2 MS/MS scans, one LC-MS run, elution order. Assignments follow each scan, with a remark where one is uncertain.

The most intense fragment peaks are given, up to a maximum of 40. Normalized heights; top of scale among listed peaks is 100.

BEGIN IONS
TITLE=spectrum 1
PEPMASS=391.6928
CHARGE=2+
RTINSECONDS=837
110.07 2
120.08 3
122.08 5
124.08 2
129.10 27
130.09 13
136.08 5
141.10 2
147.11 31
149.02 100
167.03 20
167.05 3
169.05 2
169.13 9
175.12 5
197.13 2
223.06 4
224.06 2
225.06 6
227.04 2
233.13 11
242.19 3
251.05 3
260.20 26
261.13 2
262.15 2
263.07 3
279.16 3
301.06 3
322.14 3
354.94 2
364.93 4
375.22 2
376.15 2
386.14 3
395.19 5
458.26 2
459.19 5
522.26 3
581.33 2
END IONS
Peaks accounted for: -
Suggested sequence: unassigned

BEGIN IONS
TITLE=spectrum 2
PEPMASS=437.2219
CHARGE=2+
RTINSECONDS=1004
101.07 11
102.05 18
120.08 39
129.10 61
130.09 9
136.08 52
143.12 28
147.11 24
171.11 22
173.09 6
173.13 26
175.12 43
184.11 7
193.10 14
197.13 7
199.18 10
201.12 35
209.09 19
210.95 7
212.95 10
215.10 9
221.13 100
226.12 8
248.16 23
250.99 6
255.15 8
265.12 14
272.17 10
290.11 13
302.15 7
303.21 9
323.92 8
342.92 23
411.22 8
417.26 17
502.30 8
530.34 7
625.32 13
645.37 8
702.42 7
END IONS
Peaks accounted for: 221.13 [a2]; 129.10 [y1-H2O]; 136.08 [Imm-Y]; 120.08 [Imm-F]; 147.11 [y1]; 248.16 [y2]; 625.32 [y5]; 130.09 [y1-NH3]; 411.22 [y3]
Suggested sequence: TFDVYTK (80%)

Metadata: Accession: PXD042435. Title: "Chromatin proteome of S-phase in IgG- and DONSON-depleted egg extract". The material is from Xenopus laevis. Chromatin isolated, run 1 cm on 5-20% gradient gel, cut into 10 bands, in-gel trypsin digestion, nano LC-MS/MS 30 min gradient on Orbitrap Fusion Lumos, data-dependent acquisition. Sample conditions: material: egg extract replicating chromatin; fraction: band 08. Proteins were digested with trypsin. Data were collected on Orbitrap Fusion Lumos.